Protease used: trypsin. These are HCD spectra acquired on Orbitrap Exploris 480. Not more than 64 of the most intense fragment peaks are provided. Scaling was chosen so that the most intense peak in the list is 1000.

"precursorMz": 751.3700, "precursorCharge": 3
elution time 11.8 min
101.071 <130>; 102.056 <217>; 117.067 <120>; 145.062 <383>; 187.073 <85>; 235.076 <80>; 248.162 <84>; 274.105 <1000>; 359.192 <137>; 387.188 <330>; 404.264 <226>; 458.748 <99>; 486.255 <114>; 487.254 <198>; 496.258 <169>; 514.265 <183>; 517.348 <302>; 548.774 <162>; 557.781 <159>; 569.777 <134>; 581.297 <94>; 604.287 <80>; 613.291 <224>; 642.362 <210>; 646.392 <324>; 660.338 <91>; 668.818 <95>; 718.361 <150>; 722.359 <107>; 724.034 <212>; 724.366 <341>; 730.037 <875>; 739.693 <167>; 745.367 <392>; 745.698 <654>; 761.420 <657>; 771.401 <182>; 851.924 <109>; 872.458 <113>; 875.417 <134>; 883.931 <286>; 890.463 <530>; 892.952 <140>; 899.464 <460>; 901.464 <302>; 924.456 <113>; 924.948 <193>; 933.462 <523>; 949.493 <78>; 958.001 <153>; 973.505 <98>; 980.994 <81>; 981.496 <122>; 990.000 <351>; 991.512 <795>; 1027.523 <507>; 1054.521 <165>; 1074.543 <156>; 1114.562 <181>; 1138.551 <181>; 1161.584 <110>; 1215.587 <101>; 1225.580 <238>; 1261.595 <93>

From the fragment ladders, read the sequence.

Given a precursor m/z of 751.3700 and a charge of 3+, the neutral mass equals 2251.088 Da.

Starting from water plus a proton (19.018), the y series reads from the C-terminus:
y2 248.162: +229.144 = a mass that would fit K + T
y3 404.264: +156.102 = R
y4 517.348: +113.084 = L/I
y5 646.392: +129.044 = E
y6 761.420: +115.028 = D
y7 890.463: +129.043 = E
y8 991.512: +101.049 = T
y9 1138.551: +147.039 = M(+15.99)
y10 1225.580: +87.029 = S
Last y ion to whole peptide (MH+): 1026.52 = an open gap

Series: b; read from: N-terminus; start: a proton (1.007):
b2 145.062: +144.055 = a mass that would fit G + S
b3 274.105: +129.043 = E
b4 387.188: +113.083 = L/I
b5 486.255: +99.067 = V
b6 642.362: +156.107 = R
b7 771.401: +129.039 = E
b8 899.464: +128.063 = Q
b9 1027.523: +128.059 = Q
b10 1114.562: +87.039 = S
b11 1261.595: +147.033 = M(+15.99)

Together the steps give <144.055>ELVREQQSM[Oxidation]TEDELR<229.144>, with each open stretch written as its mass. Leu and Ile weigh the same, so both are written L.

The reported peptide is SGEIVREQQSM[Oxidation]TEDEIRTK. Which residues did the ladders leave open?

Gap 144.055 -> SG (144.053)
Gap 229.144 -> TK (229.143)
Its calculated mass is 2251.075 Da, and the precursor gives 2251.088.

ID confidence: 99%
Peak annotations:
- 101.071: imm(Q)
- 102.056: imm(E)
- 117.067: a2
- 145.062: b2
- 187.073: int GE
- 235.076: int SM[Oxidation]
- 248.162: y2
- 274.105: b3
- 359.192: a4
- 387.188: b4
- 404.264: y3
- 486.255: b5
- 487.254: y8-H2O++
- 496.258: y8++
- 514.265: b9++
- 517.348: y4
- 548.774: b10-H2O++
- 557.781: b10++
- 569.777: y9++
- 581.297: y10-CH4SO++
- 604.287: y10-H2O++
- 613.291: y10++
- 642.362: b6
- 646.392: y5
- 660.338: y16+++
- 722.359: y18+++
- 730.037: precursor-CH4SO+++
- 745.367: precursor-H2O+++
- 745.698: precursor-NH3+++
- 761.420: y6
- 771.401: b7
- 851.924: y14-CH4SO++
- 872.458: y7-H2O
- 875.417: y14-NH3++
- 883.931: y14++
- 890.463: y7
- 899.464: b8
- 901.464: y15-CH4SO++
- 924.456: y15-H2O++
- 924.948: y15-NH3++
- 933.462: y15++
- 958.001: y16-CH4SO++
- 973.505: y8-H2O
- 980.994: y16-H2O++
- 981.496: y16-NH3++
- 990.000: y16++
- 991.512: y8
- 1027.523: b9
- 1054.521: y17++
- 1074.543: y9-CH4SO
- 1114.562: b10
- 1138.551: y9
- 1161.584: y10-CH4SO
- 1225.580: y10
- 1261.595: b11